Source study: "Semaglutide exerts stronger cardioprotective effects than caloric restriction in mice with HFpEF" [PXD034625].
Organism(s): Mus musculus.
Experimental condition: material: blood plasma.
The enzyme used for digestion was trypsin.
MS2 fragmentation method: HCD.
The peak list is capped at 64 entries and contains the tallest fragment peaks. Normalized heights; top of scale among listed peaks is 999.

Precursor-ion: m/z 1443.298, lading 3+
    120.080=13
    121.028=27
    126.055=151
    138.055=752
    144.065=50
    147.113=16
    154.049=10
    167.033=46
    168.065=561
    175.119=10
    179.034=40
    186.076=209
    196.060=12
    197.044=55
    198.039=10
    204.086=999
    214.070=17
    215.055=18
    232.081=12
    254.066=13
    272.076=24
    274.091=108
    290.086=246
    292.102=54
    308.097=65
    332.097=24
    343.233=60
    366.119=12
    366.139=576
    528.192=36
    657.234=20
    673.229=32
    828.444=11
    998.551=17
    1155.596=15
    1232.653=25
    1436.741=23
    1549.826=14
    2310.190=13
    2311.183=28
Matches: unassigned